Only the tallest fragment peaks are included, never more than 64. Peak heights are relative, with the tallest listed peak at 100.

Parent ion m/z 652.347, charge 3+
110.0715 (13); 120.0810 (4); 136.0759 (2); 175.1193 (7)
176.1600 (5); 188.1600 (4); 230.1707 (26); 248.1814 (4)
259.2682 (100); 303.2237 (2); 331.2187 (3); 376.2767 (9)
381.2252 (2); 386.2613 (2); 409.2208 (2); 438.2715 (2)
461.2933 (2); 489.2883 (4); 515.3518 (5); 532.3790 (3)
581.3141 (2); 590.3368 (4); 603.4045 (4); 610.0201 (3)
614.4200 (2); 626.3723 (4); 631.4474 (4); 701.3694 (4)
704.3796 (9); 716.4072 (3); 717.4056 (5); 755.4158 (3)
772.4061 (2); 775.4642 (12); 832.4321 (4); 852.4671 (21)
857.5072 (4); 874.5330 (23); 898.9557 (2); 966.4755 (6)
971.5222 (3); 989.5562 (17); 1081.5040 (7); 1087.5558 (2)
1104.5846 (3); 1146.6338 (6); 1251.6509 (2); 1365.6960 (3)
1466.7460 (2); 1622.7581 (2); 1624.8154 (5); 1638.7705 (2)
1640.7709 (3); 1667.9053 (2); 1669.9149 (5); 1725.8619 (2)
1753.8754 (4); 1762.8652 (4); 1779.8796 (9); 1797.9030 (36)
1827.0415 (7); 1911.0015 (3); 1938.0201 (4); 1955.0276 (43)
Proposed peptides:
1) (tmt)-TGTTNFDDNEVK(tmt)R (99%)
Theoretical neutral mass: 1954.0162 Da
Observed mass: 1954.019 Da
Order taken from the database: G2-T3, N9-E10
Fragment matches: [(175.1193, "y1"), (532.3790, "y2"), (631.4474, "y3"), (874.5330, "y5"), (989.5562, "y6"), (1104.5846, "y7"), (1251.6509, "y8"), (1365.6960, "y9"), (1466.7460, "y10"), (1624.8154, "y12"), (331.2187, "b1"), (489.2883, "b3"), (590.3368, "b4"), (704.3796, "b5"), (966.4755, "b7"), (1081.5040, "b8"), (515.3518, "y2-NH3"), (614.4200, "y3-NH3"), (857.5072, "y5-NH3"), (1087.5558, "y7-NH3"), (303.2237, "a1"), (461.2933, "a3"), (1955.0276, "precursor"), (120.0810, "imm(F)"), (230.1707, "whole tag")]

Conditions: Sample from Bacillus subtilis PY79. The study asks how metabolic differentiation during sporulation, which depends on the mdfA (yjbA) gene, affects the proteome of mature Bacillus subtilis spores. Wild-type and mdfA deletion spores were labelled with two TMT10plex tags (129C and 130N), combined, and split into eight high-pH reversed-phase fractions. Recorded for this sample: strain: PY79; material: mature spores; extract: high pH reversed-phase peptide fraction; fraction: 2. Proteins were subjected to digestion with trypsin. For these measurements the instrument was Orbitrap Fusion.